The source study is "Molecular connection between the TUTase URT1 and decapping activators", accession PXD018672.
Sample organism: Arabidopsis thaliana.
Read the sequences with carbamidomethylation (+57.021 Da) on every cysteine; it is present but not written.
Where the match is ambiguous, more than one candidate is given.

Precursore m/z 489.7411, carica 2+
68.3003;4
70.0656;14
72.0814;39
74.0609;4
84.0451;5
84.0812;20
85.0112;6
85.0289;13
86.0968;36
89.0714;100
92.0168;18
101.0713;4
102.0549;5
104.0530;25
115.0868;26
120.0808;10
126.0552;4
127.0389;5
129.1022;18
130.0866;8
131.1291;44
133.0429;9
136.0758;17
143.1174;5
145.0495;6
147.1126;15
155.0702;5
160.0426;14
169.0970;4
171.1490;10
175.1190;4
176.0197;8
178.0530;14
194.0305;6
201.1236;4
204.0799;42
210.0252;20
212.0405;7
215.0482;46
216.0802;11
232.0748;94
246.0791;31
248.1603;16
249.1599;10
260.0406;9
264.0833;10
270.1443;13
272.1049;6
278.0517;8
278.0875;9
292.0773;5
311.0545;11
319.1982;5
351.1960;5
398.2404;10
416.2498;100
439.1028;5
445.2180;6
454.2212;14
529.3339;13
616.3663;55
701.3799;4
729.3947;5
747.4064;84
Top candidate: ACMSLPATK
Estimated confidence: 99%
Other contenders: none close
Modifications: only the fixed ones; Theoretical neutral mass: 977.4674 Da; Cleavages seen: 8 of 8; Species: Arabidopsis thaliana
Marked peaks:
- 70.0656: Imm-P
- 74.0609: Imm-T
- 84.0812: Imm-K-NH3
- 86.0968: Imm-L/I
- 104.0530: Imm-M
- 129.1022: y1-H2O
- 130.0866: y1-NH3
- 133.0429: Imm-C(cam)
- 147.1126: y1
- 169.0970: internal PA
- 201.1236: internal SL
- 204.0799: a2
- 232.0748: b2
- 248.1603: y2
- 264.0833: internal CM-CO
- 270.1443: internal PAT
- 292.0773: internal CM
- 319.1982: y3
- 398.2404: y4-H2O
- 416.2498: y4
- 445.2180: y8-H2O²⁺
- 454.2212: y8²⁺
- 529.3339: y5
- 616.3663: y6
- 729.3947: y7-H2O
- 747.4064: y7